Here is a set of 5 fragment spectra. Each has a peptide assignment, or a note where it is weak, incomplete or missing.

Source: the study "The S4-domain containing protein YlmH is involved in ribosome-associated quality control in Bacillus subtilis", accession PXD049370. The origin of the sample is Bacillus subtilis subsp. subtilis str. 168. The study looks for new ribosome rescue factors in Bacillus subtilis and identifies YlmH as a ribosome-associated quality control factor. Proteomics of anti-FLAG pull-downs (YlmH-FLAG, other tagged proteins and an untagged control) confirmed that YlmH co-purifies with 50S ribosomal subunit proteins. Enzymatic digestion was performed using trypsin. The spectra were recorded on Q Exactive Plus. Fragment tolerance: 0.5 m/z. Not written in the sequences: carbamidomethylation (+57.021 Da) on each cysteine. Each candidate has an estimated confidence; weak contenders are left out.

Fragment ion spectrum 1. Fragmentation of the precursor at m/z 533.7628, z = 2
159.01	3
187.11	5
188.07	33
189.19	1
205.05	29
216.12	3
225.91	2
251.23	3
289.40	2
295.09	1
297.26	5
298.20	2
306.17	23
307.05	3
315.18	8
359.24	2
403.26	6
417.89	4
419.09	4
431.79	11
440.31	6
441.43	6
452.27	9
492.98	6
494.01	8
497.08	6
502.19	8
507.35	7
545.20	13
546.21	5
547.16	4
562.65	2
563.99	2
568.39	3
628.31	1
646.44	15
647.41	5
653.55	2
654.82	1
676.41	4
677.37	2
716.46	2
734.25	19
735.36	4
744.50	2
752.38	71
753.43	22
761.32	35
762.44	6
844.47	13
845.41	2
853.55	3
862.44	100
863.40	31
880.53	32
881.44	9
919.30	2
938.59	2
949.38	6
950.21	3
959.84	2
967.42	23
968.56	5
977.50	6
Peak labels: 205.05: y1; 306.17: y2; 568.39: y4; 752.38: y6; 880.53: y7; 967.42: y8; 315.18: b3; 646.44: b6; 761.32: b7; 862.44: b8; 188.07: y1-17; 403.26: y3-18; 734.25: y6-18; 949.38: y8-18; 297.26: b3-18; 628.31: b6-18; 844.47: b8-18; 431.79: b8^2 or y7-18^2; 647.41: b6 M+1; 735.36: y6-18 M+1; 753.43: y6 M+1; 762.44: b7 M+1; 863.40: b8 M+1; 881.44: y7 M+1; 950.21: y8-18 M+1; 968.56: y8 M+1
Suggested sequence: VSKPSFDTW, confident

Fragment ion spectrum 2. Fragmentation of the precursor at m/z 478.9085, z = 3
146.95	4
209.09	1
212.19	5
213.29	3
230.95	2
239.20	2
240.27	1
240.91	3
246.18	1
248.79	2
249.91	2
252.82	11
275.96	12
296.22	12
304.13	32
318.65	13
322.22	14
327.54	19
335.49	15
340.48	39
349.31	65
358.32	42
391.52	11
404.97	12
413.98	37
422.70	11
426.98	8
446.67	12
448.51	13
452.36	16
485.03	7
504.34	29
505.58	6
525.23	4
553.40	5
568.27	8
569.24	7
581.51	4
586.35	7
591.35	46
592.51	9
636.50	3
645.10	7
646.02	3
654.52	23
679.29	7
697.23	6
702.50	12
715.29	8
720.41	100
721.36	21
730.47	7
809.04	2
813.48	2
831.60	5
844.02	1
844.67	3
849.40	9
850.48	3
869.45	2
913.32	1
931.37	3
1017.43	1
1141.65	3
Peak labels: 146.95: y1; 504.34: y4; 252.82: y4^2; 591.35: y5; 296.22: y5^2; 720.41: y6; 849.40: y7; 654.52: y11^2; 586.35: b5; 715.29: b6; 358.32: b6^2; 422.70: b7^2; 931.37: b8; 1141.65: b10; 568.27: b5-18; 697.23: b6-18; 349.31: b6-18^2; 413.98: b7-18^2; 592.51: y5 M+1; 721.36: y6 M+1; 850.48: y7 M+1
Suggested sequence: [+26.0157]-TKDNTEESPIFK, leaning

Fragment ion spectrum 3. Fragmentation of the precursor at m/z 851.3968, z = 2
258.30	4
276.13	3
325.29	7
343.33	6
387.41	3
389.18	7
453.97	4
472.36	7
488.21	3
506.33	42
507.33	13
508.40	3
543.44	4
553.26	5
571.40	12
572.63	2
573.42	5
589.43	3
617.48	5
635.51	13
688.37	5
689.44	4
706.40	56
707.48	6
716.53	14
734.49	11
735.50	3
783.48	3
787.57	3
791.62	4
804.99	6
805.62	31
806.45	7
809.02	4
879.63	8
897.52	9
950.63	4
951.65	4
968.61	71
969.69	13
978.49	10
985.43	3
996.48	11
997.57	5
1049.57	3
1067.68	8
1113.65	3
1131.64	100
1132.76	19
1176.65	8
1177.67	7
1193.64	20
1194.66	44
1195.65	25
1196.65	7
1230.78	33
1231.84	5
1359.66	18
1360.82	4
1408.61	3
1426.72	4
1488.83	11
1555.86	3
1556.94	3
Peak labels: 276.13: y2; 506.33: y4; 635.51: y5; 706.40: y6; 805.62: y7; 968.61: y8; 1131.64: y9; 1230.78: y10; 1359.66: y11; 1488.83: y12; 809.02: y13^2; 343.33: b3; 472.36: b4; 571.40: b5; 734.49: b6; 897.52: b7; 996.48: b8; 1067.68: b9; 1196.65: b10; 1426.72: b12; 1555.86: b13; 258.30: y2-18; 387.41: y3-18; 617.48: y5-18; 688.37: y6-18; 787.57: y7-18; 950.63: y8-18; 1113.65: y9-18; 325.29: b3-18; 553.26: b5-18; 716.53: b6-18; 879.63: b7-18; 978.49: b8-18; 1049.57: b9-18; 543.44: a5; 507.33: y4 M+1; 707.48: y6 M+1; 735.50: b6 M+1; 806.45: y7 M+1; 969.69: y8 M+1; 997.57: b8 M+1; 1132.76: y9 M+1; 1231.84: y10 M+1; 1360.82: y11 M+1; 1556.94: b13 M+1
Suggested sequence: [+27.9949]-GKEEVYYVAETEEK, fairly confident

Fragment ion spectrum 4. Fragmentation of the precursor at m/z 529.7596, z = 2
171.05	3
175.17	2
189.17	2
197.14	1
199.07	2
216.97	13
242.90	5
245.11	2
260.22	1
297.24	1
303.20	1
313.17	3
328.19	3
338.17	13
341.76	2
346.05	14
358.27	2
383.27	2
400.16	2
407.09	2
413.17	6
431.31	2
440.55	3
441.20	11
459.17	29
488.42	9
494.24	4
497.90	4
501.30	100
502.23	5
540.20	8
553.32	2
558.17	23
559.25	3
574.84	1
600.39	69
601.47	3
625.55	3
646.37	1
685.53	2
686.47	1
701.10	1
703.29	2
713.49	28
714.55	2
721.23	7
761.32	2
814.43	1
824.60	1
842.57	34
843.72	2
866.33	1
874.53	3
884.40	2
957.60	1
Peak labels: 338.17: y2; 501.30: y3; 600.39: y4; 713.49: y5; 842.57: y6; 216.97: b2; 346.05: b3; 459.17: b4; 558.17: b5; 721.23: b6; 328.19: b3-18; 441.20: b4-18; 540.20: b5-18; 703.29: b6-18; 189.17: a2; 502.23: y3 M+1; 559.25: b5 M+1; 601.47: y4 M+1; 714.55: y5 M+1; 843.72: y6 M+1
Suggested sequence: TDELVYYR, confident

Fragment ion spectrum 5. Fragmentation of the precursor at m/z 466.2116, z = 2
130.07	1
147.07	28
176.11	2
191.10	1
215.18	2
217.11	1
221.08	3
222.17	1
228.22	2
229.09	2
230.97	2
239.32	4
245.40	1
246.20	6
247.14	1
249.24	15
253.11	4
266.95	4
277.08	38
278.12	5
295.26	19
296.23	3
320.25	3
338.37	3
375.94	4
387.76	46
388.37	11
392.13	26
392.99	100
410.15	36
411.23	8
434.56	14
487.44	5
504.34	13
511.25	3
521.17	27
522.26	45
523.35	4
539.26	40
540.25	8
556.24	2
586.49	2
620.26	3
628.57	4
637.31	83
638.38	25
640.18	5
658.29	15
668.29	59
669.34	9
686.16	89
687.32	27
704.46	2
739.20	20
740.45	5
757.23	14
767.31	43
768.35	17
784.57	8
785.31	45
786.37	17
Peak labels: 147.07: y1; 246.20: y2; 522.26: y4; 637.31: y5; 387.76: y6^2; 295.26: b2; 410.15: b3; 539.26: b4; 686.16: b5; 785.31: b6; 504.34: y4-18; 620.26: y5-17; 277.08: b2-18; 392.13: b3-18; 521.17: b4-18; 668.29: b5-18; 767.31: b6-18; 511.25: a4; 411.23: b3 M+1; 523.35: y4 M+1; 540.25: b4 M+1; 638.38: y5 M+1; 669.34: b5-18 M+1; 687.32: b5 M+1; 768.35: b6-18 M+1; 786.37: b6 M+1
Suggested sequence: [+27.9949]-EHDEFVK, fairly confident